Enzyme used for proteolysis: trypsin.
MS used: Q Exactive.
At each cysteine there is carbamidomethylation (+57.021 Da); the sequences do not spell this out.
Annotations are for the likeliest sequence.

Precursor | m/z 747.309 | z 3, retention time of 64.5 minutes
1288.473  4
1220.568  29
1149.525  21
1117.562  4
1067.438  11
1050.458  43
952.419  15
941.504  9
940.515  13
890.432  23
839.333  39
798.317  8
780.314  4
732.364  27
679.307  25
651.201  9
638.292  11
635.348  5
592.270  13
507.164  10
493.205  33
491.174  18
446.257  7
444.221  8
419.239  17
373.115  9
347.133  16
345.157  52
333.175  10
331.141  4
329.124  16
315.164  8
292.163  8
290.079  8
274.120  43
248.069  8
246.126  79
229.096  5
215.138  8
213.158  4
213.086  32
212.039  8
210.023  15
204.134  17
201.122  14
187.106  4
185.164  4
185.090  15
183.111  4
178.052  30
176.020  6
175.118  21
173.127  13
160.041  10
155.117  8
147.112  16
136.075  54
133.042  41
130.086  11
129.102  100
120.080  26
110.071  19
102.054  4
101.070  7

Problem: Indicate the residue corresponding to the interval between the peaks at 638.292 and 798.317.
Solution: Here the gap is 160.025, a match for cysteine (C) with carbamidomethylation with its residue mass of 160.031.

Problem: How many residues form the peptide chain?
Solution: The peptide has 18 residues.

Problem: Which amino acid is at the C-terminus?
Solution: Lysine [K].

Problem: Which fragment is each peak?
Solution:
147.11  y1 +K
204.13  y2 +G
333.18  y3 +E
493.21  y4 +C
592.27  y5 +V
679.31  y6 +S
839.33  y7 +C
952.42  y8 +L
1067.44  y9 +D
292.16  b2 +YK
638.29  b5 +CSV
798.32  b6 +C
1288.47  b10
129.10  y1-H2O
130.09  y1-NH3
187.11  y2-NH3
315.16  y3-H2O
780.31  b6-H2O
329.12  internal CSV-H2O
347.13  internal CSV
373.12  internal CPD
491.17  internal PDYD
507.16  internal CSVC
102.05  Imm-E
133.04  Imm-C(cam)
136.08  Imm-Y

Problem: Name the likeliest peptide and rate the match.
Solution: YKCSVCPDYDLCSVCEGK (0.99)